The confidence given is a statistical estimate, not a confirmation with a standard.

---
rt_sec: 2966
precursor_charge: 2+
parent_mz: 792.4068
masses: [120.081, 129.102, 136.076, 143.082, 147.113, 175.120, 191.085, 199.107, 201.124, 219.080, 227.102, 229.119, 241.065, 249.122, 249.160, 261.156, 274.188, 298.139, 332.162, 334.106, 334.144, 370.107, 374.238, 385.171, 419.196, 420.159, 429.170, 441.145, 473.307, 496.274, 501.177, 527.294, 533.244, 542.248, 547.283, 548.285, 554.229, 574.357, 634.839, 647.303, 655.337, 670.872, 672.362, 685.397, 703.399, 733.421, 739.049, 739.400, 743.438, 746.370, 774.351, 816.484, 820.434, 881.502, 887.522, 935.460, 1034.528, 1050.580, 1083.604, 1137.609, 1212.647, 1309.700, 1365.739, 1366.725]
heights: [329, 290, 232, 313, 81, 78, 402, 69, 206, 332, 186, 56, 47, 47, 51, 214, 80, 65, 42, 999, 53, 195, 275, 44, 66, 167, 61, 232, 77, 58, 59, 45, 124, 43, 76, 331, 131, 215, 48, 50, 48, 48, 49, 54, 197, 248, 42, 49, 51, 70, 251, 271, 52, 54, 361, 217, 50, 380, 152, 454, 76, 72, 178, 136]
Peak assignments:
- y1 +K, 147.11
- y2 +N, 261.16
- y3 +L, 374.24
- y4 +V, 473.31
- y5 +T, 574.36
- y6 +E, 703.40
- y7 +L, 816.48
- y8 +A, 887.52
- y9 +Y, 1050.58
- y10 +S, 1137.61
- y12 +DL, 1365.74
- b2 +SM, 219.08
- b3 +D, 334.11
- y1-H2O, 129.10
- y6-H2O, 685.40
- a2, 191.09
- internal-LS, 201.12
- internal-DL, 229.12
- imm Y, 136.08
Best hit: SMDLSYALETVLNK, strong
Elemental formula: C69H114N16O24S
Share of listed intensity explained: 53%
Protein: Protein AAR2 homolog (AAR2, Q9Y312)
Species: Homo sapiens
Observed mass: 1582.799 Da

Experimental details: The origin of the sample is Homo sapiens. Sample conditions: run type: fraction series; strain: Hep3B; material: cells; health: hepatocellular carcinoma; method: Q Exactive, data-dependent LC-MS/MS; fraction: fraction 13. Fragmentation was done with HCD.